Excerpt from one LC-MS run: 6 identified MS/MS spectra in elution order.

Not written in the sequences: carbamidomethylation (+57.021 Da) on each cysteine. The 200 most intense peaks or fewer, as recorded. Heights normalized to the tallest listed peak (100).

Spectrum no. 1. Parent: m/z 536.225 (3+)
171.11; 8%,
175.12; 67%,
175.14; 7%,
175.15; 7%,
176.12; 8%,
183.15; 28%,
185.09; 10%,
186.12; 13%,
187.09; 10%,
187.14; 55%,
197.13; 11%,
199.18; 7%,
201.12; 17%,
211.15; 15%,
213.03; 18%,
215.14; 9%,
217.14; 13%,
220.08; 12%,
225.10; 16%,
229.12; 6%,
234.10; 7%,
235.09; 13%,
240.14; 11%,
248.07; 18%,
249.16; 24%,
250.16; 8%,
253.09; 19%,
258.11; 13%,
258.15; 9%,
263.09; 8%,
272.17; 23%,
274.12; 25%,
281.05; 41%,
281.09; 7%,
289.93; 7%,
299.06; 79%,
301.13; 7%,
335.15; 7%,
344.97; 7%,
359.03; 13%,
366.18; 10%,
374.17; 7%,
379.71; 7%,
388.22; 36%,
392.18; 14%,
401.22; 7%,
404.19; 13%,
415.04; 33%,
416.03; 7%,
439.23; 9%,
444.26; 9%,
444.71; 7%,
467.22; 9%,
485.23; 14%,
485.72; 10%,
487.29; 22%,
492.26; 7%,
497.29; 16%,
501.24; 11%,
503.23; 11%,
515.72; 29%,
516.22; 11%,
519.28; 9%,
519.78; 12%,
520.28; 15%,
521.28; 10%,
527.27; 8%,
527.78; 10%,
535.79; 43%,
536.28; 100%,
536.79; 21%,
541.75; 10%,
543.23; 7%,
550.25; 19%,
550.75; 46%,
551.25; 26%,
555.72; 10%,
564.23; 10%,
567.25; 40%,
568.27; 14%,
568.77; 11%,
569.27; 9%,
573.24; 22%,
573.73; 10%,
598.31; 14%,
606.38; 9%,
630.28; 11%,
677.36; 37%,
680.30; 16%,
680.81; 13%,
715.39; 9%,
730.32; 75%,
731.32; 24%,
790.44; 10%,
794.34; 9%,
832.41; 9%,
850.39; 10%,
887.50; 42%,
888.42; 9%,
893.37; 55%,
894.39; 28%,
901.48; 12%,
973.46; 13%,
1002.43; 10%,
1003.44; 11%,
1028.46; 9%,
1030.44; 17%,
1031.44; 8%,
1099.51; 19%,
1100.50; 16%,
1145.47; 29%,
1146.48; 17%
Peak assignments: 730.32 y5; 175.12 y1; 893.37 y6; 567.25 y4; 515.72 y7^2; 1145.47 y8; 731.32 y5 13C; 573.24 y8^2; 248.07 b2; 1030.44 y7; 1146.48 y8 13C; 680.30 y10^2; 404.19 y3; 680.81 y10^2 13C; 220.08 a2; 516.22 y7^2 13C; 366.18 internal IDH; 564.23 y8-H2O^2; 1031.44 y7 13C; 176.12 y1 13C
Matches: {"SCTIDHYYYNDR": "confident, 99%"}
Chemical formula: C69H95N19O24S; Monoisotopic mass: 1605.6518 Da; Bonds covered: 8 of 11; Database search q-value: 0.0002

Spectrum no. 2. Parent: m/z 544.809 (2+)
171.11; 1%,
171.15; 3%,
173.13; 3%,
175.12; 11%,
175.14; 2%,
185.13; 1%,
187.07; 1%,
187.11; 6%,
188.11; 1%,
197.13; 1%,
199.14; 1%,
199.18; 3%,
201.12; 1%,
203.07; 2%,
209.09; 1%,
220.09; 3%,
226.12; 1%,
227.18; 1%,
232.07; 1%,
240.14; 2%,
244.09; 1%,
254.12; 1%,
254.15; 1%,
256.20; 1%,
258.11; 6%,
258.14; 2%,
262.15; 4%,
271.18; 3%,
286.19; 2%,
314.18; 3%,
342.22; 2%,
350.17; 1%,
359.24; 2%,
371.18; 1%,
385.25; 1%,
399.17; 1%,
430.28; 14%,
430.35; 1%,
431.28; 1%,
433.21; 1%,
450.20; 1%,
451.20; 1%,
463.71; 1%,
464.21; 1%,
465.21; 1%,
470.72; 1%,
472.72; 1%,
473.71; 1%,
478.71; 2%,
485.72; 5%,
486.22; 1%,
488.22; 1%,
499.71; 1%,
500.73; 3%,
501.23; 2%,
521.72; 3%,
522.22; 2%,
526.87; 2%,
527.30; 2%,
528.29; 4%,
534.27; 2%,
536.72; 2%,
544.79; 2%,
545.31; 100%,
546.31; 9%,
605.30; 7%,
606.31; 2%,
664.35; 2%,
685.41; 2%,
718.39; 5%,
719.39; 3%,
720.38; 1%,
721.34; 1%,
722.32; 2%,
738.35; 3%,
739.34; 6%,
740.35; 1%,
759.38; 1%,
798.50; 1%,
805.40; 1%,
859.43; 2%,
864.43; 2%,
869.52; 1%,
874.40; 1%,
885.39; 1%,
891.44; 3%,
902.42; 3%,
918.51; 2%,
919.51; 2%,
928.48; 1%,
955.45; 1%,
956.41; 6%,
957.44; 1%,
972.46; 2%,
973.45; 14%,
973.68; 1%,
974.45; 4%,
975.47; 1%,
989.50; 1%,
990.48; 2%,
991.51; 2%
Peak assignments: 175.12 y1; 605.30 y6; 718.39 y7; 719.39 y7 13C; 534.27 y5; 918.51 y9; 240.14 b3-H2O; 258.14 b3; 606.31 y6 13C; 919.51 y9 13C; 171.11 b2; 433.21 y4
Matches: {"VASILATGSNR": "confident, 99%"}
Chemical formula: C45H81N15O16; Monoisotopic mass: 1087.5986 Da; Bonds covered: 7 of 10; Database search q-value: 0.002

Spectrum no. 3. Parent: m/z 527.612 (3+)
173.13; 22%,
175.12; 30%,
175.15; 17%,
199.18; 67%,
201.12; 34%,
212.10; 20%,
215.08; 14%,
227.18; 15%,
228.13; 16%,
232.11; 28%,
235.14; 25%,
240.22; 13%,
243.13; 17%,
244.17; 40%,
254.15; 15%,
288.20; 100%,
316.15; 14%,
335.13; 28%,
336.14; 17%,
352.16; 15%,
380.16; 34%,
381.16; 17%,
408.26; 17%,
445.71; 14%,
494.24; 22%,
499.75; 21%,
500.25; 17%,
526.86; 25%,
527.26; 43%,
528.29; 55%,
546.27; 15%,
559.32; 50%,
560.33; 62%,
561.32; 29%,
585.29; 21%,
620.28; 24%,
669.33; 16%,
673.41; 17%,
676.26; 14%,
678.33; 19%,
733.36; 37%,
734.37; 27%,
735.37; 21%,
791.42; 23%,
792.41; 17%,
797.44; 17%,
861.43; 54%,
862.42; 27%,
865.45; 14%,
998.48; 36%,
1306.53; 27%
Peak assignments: 288.20 y2; 199.18 a2; 861.43 y7; 733.36 y6; 998.48 y8; 175.12 y1; 620.28 y5; 499.75 y8^2; 500.25 y8^2 13C; 669.33 y11-NH3^2; 227.18 b2
Matches: {"LLEVQHQLCGDLR": "confident, 99%"}
Chemical formula: C67H113N21O21S; Monoisotopic mass: 1579.8141 Da; Bonds covered: 7 of 12; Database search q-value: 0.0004

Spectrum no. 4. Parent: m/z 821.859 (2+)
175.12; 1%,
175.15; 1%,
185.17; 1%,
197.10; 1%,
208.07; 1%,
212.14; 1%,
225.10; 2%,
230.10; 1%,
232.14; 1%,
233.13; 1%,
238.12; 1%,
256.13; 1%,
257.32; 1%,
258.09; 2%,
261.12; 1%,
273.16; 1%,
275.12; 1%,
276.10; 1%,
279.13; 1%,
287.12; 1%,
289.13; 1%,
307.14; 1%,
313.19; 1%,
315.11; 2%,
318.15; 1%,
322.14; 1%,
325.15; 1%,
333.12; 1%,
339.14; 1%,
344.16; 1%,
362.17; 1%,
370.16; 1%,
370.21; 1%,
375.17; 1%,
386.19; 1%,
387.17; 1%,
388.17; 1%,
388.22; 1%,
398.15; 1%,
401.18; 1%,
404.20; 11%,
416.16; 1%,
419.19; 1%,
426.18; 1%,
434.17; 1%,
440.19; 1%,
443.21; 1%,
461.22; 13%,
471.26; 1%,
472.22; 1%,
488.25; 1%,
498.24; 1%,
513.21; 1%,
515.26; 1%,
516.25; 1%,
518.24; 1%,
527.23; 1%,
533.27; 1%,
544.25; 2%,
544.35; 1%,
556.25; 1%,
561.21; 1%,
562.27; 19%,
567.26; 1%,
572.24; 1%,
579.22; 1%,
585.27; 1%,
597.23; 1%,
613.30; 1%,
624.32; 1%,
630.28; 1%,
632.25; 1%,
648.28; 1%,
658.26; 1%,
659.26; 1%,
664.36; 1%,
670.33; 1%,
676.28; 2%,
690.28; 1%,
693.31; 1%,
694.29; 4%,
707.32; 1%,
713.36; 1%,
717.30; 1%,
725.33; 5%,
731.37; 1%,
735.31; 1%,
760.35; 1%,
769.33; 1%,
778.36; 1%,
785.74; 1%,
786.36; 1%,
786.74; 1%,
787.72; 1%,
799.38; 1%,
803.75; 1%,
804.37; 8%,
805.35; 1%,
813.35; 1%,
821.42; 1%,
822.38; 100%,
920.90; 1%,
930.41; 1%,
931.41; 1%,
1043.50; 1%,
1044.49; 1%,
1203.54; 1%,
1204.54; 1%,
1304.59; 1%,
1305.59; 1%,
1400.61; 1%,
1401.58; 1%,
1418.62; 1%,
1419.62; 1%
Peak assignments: 225.10 b2; 1418.62 y12; 778.36 y13^2; 930.41 y8; 1304.59 y11; 1419.62 y12 13C; 1203.54 y10; 1043.50 y9; 670.33 y6; 799.38 y7; 1305.59 y11 13C; 339.14 b3; 175.12 y1; 197.10 a2; 1204.54 y10 13C; 813.35 prec-NH3^2; 440.19 b4; 1400.61 y12-H2O; 232.14 y2; 769.33 y13-H2O^2; 931.41 y8 13C
Matches: {"SHNTCIMEGSFFGR": "fairly confident, 90%"}
Chemical formula: C69H103N21O22S2; Monoisotopic mass: 1641.7028 Da; Bonds covered: 10 of 13; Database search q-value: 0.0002

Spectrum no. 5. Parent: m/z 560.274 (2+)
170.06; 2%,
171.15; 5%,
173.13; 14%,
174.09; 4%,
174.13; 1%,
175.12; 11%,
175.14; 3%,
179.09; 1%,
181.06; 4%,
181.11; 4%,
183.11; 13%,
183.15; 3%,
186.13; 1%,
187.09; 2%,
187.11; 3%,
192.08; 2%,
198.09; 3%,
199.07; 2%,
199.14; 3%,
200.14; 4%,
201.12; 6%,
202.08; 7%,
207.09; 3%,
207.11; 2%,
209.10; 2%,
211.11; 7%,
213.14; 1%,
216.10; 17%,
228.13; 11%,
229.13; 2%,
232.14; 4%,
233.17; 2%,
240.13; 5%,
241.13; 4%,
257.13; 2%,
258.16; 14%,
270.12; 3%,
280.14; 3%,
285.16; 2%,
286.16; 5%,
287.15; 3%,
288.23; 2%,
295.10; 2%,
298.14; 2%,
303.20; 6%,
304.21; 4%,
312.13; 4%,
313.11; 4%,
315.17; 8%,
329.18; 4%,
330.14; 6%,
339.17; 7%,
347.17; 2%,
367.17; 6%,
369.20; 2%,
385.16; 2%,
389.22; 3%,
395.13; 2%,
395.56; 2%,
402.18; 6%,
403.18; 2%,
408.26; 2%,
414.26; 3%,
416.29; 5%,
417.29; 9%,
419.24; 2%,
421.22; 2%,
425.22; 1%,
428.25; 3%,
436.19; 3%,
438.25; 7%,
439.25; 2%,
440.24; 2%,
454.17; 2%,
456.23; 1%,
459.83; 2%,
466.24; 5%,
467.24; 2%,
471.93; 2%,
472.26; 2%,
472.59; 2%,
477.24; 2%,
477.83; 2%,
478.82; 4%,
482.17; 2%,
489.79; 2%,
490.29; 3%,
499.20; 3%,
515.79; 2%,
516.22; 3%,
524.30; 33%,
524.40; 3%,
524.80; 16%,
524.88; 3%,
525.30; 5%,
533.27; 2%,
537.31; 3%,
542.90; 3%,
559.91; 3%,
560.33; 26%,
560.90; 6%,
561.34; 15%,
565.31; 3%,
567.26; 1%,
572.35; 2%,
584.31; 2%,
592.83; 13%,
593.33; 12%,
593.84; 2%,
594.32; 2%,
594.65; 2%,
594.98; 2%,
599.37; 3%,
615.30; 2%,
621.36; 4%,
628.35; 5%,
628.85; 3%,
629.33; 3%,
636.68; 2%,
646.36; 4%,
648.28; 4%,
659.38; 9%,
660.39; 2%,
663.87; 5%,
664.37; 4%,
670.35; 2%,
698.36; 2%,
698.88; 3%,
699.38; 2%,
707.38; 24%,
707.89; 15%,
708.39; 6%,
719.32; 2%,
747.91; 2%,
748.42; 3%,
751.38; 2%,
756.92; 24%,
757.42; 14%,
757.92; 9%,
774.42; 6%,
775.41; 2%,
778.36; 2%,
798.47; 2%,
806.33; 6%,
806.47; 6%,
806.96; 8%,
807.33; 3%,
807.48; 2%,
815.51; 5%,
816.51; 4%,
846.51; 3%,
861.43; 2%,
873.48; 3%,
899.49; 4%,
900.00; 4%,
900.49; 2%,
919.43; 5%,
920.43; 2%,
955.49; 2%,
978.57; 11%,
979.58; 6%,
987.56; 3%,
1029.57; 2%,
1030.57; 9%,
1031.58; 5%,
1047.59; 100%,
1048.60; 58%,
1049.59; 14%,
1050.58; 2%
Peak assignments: 173.13 a2; 183.11 b2-H2O; 175.12 y1; 201.12 b2; 806.33 y7; 330.14 y3-NH3; 919.43 y8; 232.14 y2; 648.28 y5; 719.32 y6; 920.43 y8 13C; 347.17 y3; 174.13 a2 13C
Matches: {"SIISAWDDGR": "fairly confident, 90%"}
Chemical formula: C48H74N14O17; Monoisotopic mass: 1118.5356 Da; Bonds covered: 7 of 9; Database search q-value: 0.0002

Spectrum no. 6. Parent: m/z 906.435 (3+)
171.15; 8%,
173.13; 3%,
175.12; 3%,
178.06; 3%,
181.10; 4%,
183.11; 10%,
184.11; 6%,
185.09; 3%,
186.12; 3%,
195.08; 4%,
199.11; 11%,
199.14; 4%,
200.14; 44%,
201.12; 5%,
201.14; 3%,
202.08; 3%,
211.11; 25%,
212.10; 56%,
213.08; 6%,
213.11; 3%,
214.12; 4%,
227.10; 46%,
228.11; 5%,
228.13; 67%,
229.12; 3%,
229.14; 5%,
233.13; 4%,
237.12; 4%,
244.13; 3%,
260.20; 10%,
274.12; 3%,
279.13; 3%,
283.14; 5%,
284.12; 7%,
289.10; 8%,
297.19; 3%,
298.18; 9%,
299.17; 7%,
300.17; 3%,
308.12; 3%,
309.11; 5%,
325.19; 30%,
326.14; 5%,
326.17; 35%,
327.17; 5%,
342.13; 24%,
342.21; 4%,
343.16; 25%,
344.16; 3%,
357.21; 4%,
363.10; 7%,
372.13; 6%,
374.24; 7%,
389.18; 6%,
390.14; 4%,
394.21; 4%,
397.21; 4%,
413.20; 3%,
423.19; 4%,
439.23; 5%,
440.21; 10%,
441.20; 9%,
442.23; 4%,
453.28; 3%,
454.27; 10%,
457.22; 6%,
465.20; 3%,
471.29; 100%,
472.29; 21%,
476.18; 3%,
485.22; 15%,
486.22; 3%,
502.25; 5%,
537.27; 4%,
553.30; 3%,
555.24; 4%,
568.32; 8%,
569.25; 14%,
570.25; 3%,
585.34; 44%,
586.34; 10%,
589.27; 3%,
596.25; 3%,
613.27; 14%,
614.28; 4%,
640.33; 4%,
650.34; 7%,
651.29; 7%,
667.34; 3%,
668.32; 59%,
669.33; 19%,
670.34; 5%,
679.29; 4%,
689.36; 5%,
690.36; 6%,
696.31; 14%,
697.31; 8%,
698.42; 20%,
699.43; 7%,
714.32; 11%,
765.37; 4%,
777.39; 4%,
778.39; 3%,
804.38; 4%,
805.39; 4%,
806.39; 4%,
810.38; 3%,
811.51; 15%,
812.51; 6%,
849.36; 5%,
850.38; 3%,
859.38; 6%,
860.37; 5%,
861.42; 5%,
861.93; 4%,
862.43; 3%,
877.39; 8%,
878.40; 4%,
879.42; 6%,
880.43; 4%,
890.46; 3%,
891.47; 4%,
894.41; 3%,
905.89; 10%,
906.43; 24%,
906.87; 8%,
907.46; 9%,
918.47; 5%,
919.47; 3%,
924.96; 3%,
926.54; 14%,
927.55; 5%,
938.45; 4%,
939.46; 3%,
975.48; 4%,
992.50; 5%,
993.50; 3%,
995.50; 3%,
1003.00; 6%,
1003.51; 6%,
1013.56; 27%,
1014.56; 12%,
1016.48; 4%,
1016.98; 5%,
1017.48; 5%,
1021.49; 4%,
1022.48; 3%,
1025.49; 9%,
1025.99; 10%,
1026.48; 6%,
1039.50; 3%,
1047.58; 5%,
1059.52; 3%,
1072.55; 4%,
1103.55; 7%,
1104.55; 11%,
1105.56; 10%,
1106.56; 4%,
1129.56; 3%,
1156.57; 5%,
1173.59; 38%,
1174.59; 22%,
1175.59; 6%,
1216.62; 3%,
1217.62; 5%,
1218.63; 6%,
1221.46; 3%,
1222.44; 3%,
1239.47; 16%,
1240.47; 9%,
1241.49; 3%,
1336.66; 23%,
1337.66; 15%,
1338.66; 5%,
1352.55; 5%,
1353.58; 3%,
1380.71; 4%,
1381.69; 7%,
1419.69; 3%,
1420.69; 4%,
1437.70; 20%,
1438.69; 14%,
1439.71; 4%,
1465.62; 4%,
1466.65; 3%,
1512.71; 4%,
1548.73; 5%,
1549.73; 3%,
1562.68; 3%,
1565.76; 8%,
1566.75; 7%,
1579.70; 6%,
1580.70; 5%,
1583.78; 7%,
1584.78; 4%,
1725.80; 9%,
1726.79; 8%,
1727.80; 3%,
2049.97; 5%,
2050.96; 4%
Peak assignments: 471.29 y4; 228.13 b2; 668.32 b6; 212.10 internal PN; 227.10 internal PE; 200.14 a2; 585.34 y5; 1173.59 y10; 326.17 internal LDP; 325.19 internal PNL; 1013.56 y9; 343.16 b3; 211.11 b2-NH3; 342.13 internal DPE; 906.43 prec^3; 1336.66 y11; 1174.59 y10 13C; 472.29 y4 13C; 1437.70 y12; 698.42 y6; 669.33 b6 13C; 485.22 internal PNLC; 1337.66 y11 13C; 811.51 y7; 1438.69 y12 13C; 569.25 b5; 926.54 y8; 613.27 internal PNLCQ; 1014.56 y9 13C; 714.32 internal PNLCQT; 199.11 internal PE-CO; 586.34 y5 13C; 454.27 y4-NH3; 1025.99 y17^2 13C; 260.20 y2; 440.21 b4; 1025.49 y17^2; 441.20 internal DPEV; 1725.80 y14; 568.32 y5-NH3; 289.10 internal CQ; 1565.76 y13; 363.10 internal CSD; 651.29 b6-NH3; 699.43 y6 13C; 374.24 y3; 1566.75 y13 13C; 812.51 y7 13C; 1175.59 y10 13C2; 213.08 internal DP; 879.42 b8; 184.11 internal PN-CO; 1026.48 y17^2 13C2; 1548.73 y13-NH3; 992.50 b9; 228.11 internal PE 13C; 1338.66 y11 13C2; 1016.98 y17-NH3^2; 2049.97 y17; 1017.48 y17-NH3^2 13C; 861.42 b8-H2O; 439.23 internal LNPN; 670.34 b6 13C2; 201.12 internal LD-CO; 1156.57 y10-NH3; 229.14 b2 13C; 326.14 b3-NH3; 327.17 internal LDP 13C; 927.55 y8 13C; 975.48 b9-NH3; 640.33 a6; 614.28 internal PNLCQ 13C; 2050.96 y17 13C; 765.37 b7; 423.19 b4-NH3; 880.43 b8 13C; 1016.48 y17-H2O^2; 537.27 internal PEVPN; 357.21 y3-NH3; 1420.69 y12-NH3; 229.12 internal LD; 570.25 b5 13C; 185.09 internal DP-CO; 476.18 internal CSDL; 453.28 y4-H2O; 213.11 internal PN 13C; 993.50 b9 13C; 1549.73 y13-NH3 13C; 201.14 a2 13C; 1419.69 y12-H2O; 486.22 internal PNLC 13C; 344.16 b3 13C; 274.12 internal LC; 862.43 b8-H2O 13C
Matches: {"NLDPEVPNLCQTYCSDLLNPNLK": "confident, 99%"}
Chemical formula: C116H185N31O40S2; Monoisotopic mass: 2716.2837 Da; Bonds covered: 20 of 22; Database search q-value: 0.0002

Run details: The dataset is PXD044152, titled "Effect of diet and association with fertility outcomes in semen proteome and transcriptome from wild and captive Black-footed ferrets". Organism(s): Mustela nigripes. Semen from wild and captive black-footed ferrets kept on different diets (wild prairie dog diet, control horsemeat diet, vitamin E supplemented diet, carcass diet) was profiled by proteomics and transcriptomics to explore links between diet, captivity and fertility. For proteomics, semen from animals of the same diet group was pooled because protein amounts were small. The sample: material: semen (pooled by diet group); method: C18 nanoLC 60 min, Orbitrap Exploris 480, data-dependent acquisition. enzyme=trypsin.